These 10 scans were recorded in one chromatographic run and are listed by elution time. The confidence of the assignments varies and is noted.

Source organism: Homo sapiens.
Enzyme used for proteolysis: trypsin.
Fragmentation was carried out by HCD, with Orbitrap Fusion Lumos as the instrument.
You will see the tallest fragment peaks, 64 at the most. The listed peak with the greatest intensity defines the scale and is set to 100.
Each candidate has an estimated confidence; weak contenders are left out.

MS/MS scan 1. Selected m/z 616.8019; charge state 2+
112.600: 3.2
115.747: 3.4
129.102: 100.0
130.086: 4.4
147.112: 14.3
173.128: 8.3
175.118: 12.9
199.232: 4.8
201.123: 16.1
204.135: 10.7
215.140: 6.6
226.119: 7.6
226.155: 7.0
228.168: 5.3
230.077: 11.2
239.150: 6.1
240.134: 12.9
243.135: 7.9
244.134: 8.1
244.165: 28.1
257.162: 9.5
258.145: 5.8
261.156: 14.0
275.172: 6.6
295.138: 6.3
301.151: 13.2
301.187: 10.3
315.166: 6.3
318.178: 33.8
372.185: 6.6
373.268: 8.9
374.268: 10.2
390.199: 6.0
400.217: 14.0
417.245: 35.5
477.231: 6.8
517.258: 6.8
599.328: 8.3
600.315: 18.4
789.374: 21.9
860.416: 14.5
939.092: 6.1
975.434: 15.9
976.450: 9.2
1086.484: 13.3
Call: KQDAPSQSENK with an M+1 precursor - high
Labelled peaks: 129.102 is y1-H2O; 130.086 is y1-NH3; 147.112 is y1; 239.150 is b2-H2O; 240.134 is b2-NH3; 244.134 is y2-NH3; 257.162 is b2; 261.156 is y2; 372.185 is b3; 390.199 is y3; 477.231 is y4; 789.374 is y7; 860.416 is y8; 975.434 is y9; 1086.484 is y10-NH3

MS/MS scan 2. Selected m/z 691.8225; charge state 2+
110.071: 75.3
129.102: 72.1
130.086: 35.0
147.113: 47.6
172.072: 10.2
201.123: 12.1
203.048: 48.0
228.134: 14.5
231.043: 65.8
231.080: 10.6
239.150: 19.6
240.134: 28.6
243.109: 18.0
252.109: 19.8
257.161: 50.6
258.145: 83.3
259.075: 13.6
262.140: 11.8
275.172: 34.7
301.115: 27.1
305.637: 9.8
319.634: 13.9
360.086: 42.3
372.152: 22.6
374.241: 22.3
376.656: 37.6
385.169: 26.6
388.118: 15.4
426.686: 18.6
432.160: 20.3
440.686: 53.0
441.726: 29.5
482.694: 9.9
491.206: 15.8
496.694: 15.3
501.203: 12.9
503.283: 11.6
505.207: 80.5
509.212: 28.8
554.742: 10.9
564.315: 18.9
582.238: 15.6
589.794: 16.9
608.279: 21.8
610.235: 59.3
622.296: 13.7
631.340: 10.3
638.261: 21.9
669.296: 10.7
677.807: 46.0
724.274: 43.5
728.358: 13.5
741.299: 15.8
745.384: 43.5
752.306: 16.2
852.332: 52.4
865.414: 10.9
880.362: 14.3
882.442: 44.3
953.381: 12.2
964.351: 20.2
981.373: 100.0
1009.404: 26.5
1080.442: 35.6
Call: M[Oxidation]E[Dehydrated]ELHNQEVQK - fairly high; M[Oxidation]EE[Dehydrated]LHNQEVQK - very low
Labelled peaks for the leading candidate: 110.071 is immonium H; 129.102 is y1-H2O; 130.086 is y1-NH3; 147.113 is y1; 228.134 is internal VQ; 231.080 is a2; 243.109 is internal NQ; 252.109 is internal HN; 257.161 is y2-H2O; 258.145 is y2-NH3; 259.075 is b2; 275.172 is y2; 319.634 is b5^2; 372.152 is internal NQE; 374.241 is y3; 376.656 is b6^2; 388.118 is b3; 440.686 is b7^2; 441.726 is y7^2; 496.694 is b8-NH3^2; 501.203 is b4; 503.283 is y4; 505.207 is b8^2; 509.212 is internal HNQE; 554.742 is b9^2; 631.340 is y5; 638.261 is b5; 728.358 is y6-NH3; 745.384 is y6; 752.306 is b6; 865.414 is y7-NH3; 880.362 is b7; 882.442 is y7; 1009.404 is b8

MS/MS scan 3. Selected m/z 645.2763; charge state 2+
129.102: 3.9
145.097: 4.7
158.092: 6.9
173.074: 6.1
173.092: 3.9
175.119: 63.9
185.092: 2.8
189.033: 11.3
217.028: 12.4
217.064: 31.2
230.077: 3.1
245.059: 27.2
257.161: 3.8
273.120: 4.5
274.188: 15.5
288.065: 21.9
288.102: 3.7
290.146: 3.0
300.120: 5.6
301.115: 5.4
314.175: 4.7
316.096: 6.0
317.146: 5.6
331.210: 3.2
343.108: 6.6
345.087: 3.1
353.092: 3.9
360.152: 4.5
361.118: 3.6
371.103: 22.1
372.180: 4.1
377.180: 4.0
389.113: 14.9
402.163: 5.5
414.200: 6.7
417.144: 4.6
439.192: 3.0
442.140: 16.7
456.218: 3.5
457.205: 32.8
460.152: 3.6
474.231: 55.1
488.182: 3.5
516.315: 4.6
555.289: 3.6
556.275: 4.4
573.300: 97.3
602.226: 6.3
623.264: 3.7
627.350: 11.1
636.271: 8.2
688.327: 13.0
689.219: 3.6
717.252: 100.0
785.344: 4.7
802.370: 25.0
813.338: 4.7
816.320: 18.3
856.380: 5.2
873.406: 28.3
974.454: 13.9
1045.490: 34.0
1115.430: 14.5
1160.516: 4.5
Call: M[Oxidation]D[Dehydrated]ATANDVPSDR - fairly high
Labelled peaks: 145.097 is internal AT-CO; 158.092 is y1-NH3; 173.092 is internal AT; 175.119 is y1; 185.092 is internal PS; 217.064 is a2; 230.077 is internal ND; 245.059 is b2; 273.120 is y2-NH3; 288.102 is a3; 290.146 is y2; 300.120 is internal PSD; 301.115 is internal AND; 316.096 is b3; 360.152 is y3-NH3; 377.180 is y3; 402.163 is internal TAND; 417.144 is b4; 456.218 is y4-H2O; 457.205 is y4-NH3; 474.231 is y4; 488.182 is b5; 555.289 is y5-H2O; 556.275 is y5-NH3; 573.300 is y5; 602.226 is b6; 636.271 is precursor-H2O^2; 688.327 is y6; 717.252 is b7; 785.344 is y7-NH3; 802.370 is y7; 816.320 is b8; 856.380 is y8-NH3; 873.406 is y8; 974.454 is y9; 1045.490 is y10; 1115.430 is b11

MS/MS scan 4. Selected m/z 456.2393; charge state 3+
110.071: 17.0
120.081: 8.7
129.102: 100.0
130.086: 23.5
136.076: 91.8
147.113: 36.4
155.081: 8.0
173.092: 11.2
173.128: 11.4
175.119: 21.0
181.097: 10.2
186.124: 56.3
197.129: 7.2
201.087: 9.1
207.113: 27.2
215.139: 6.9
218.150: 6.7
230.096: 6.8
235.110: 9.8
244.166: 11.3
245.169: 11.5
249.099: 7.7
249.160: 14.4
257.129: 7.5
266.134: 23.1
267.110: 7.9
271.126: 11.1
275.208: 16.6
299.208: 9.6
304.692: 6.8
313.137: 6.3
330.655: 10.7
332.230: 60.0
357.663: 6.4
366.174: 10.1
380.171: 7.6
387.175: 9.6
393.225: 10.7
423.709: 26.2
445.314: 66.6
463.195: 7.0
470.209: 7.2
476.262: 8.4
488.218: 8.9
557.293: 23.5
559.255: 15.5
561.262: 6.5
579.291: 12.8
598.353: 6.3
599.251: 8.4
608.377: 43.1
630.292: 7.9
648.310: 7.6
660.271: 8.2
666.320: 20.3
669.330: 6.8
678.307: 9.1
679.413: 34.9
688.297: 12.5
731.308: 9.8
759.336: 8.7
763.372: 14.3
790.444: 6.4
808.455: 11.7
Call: M[Oxidation]KE[Dehydrated]TAEAYLGKK - low; M[Oxidation]KET[Dehydrated]AEAYLGKK - very low
Labelled peaks for the leading candidate: 129.102 is y1-H2O; 130.086 is y1-NH3; 136.076 is immonium Y; 147.113 is y1; 155.081 is internal TA-H2O; 173.092 is internal TA; 186.124 is internal GK; 201.087 is internal AE; 207.113 is internal AY-CO; 235.110 is internal AY; 271.126 is b5-H2O^2; 275.208 is y2; 299.208 is internal LGK; 304.692 is y5^2; 332.230 is y3; 380.171 is b7^2; 387.175 is b3; 445.314 is y4; 470.209 is b4-H2O; 488.218 is b4; 559.255 is b5; 608.377 is y5; 679.413 is y6; 688.297 is b6; 759.336 is b7; 790.444 is y7-H2O; 808.455 is y7

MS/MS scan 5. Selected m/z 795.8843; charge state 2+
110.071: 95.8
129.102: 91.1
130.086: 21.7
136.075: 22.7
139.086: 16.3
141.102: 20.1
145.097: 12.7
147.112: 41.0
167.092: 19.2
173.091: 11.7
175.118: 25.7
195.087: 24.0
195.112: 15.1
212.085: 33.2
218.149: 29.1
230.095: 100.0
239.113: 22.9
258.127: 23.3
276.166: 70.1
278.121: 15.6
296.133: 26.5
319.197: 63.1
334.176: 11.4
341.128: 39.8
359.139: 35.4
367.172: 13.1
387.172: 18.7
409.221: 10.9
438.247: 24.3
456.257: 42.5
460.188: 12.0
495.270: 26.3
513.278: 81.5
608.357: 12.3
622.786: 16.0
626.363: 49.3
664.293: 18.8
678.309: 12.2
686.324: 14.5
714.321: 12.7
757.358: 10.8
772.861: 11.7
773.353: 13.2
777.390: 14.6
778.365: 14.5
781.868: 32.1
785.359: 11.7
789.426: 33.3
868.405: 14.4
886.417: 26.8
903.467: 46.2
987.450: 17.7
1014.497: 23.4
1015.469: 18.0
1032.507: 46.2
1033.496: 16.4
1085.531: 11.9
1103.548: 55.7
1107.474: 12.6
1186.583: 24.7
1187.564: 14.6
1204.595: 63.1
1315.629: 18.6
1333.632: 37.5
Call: no confident match

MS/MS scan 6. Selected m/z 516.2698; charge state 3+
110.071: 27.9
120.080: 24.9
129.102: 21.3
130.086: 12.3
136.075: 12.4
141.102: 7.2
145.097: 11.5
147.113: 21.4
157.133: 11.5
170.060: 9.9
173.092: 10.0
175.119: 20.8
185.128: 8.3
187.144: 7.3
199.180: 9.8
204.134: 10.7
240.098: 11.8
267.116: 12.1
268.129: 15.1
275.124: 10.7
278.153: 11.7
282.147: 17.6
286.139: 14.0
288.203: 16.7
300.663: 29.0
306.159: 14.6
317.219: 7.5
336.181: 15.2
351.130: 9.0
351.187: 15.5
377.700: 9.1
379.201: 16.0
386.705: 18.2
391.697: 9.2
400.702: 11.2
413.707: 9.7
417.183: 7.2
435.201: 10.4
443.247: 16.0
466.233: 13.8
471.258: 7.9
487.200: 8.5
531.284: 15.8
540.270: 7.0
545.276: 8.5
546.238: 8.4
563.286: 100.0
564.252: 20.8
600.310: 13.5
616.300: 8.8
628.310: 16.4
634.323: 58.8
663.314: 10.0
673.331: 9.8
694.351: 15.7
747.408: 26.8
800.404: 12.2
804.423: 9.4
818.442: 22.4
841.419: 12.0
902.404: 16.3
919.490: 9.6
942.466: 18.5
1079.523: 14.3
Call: M[Oxidation]QKE[Dehydrated]ITALAPSTMK - medium
Labelled peaks: 129.102 is y1-H2O; 130.086 is y1-NH3; 147.113 is y1; 268.129 is internal PST-H2O; 278.153 is y2; 282.147 is y5^2; 286.139 is internal PST; 379.201 is y3; 391.697 is b7-H2O^2; 400.702 is b7^2; 417.183 is internal PSTM; 466.233 is y4; 545.276 is y5-H2O; 563.286 is y5; 628.310 is b5; 634.323 is y6; 747.408 is y7; 800.404 is b7; 818.442 is y8; 919.490 is y9

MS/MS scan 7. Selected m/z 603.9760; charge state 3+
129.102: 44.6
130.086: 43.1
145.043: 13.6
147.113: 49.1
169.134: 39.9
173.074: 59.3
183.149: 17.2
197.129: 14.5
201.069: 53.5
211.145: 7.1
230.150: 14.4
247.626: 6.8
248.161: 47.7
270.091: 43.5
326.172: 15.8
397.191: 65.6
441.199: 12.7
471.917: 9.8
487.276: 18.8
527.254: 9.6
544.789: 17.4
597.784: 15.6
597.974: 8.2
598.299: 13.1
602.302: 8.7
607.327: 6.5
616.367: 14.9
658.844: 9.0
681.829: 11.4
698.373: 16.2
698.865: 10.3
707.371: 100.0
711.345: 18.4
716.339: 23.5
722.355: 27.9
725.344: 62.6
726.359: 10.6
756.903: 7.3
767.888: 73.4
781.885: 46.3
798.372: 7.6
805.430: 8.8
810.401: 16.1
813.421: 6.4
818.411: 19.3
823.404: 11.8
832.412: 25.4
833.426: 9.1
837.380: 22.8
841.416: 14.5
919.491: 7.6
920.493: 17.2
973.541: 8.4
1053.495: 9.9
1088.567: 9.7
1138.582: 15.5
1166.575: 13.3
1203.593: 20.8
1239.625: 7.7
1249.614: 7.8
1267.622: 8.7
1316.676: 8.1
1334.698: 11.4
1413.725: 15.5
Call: unassigned

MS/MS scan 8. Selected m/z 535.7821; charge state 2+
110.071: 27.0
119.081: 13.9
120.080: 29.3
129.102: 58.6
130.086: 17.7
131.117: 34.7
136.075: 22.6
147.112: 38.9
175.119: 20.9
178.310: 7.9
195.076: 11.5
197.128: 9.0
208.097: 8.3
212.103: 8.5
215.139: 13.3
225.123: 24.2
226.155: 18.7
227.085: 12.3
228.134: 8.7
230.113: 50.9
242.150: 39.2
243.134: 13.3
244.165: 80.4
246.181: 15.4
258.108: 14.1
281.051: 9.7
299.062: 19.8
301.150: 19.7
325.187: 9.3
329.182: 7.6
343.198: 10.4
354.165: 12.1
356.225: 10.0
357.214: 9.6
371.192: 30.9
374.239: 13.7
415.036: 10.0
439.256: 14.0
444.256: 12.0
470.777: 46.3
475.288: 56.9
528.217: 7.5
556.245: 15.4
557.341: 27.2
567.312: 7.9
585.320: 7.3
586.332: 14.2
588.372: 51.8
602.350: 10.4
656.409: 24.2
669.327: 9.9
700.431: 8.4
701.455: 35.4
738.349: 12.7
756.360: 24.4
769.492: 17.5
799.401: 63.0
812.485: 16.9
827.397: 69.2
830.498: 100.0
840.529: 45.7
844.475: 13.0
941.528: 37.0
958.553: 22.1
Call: no reliable match

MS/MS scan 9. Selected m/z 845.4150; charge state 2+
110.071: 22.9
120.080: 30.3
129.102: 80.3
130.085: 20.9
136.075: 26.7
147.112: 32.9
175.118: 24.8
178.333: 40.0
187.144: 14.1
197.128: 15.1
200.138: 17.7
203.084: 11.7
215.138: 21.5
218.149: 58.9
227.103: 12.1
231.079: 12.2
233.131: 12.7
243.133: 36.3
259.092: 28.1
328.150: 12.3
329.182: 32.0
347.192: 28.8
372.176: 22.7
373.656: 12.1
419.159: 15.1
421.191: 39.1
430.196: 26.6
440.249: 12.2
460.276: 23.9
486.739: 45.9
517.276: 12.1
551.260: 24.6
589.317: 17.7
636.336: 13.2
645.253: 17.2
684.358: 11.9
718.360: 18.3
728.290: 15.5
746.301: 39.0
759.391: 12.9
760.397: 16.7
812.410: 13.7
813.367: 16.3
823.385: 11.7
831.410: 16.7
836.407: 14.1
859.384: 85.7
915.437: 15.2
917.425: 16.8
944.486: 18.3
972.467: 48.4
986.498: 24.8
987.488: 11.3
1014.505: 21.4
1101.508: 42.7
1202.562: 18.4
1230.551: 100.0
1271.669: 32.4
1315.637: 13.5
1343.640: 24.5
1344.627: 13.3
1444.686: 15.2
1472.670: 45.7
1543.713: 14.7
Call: M[Oxidation]T[Dehydrated]STPETLLEEIEAK - low; M[Oxidation]TS[Dehydrated]TPETLLEEIEAK - very low; M[Oxidation]TST[Dehydrated]PETLLEEIEAK - very low
Labelled peaks for the leading candidate: 129.102 is y1-H2O; 130.085 is y1-NH3; 147.112 is y1; 187.144 is internal TL-CO; 197.128 is internal TL-H2O; 200.138 is y2-H2O; 203.084 is a2; 215.138 is internal TL; 218.149 is y2; 227.103 is internal PE; 231.079 is b2; 243.133 is internal LE; 259.092 is internal EE; 328.150 is internal TPE; 329.182 is y3-H2O; 347.192 is y3; 372.176 is internal LEE; 419.159 is b4; 460.276 is y4; 589.317 is y5; 636.336 is y11^2; 645.253 is b6; 718.360 is y6; 728.290 is b7-H2O; 746.301 is b7; 836.407 is precursor-H2O^2; 859.384 is b8; 972.467 is b9; 1101.508 is b10; 1202.562 is a11; 1230.551 is b11; 1271.669 is y11; 1315.637 is a12; 1343.640 is b12; 1444.686 is a13; 1472.670 is b13; 1543.713 is b14

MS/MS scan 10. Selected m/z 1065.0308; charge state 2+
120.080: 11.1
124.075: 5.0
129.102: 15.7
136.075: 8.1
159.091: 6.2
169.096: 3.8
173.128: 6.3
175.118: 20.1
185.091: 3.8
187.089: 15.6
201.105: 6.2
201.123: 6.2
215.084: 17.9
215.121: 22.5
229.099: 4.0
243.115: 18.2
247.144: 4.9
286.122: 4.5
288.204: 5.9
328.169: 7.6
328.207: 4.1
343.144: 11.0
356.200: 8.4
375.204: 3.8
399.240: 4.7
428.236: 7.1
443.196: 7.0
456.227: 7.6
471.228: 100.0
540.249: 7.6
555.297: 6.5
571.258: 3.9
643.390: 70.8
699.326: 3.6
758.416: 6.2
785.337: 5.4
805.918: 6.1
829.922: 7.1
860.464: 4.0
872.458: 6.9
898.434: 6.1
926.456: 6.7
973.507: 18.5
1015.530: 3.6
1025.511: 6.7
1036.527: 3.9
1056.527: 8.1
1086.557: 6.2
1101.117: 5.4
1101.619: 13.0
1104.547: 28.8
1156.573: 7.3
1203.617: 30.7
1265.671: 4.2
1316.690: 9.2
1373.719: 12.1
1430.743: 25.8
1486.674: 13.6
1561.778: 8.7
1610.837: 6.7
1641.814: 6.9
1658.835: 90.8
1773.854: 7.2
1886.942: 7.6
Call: unidentified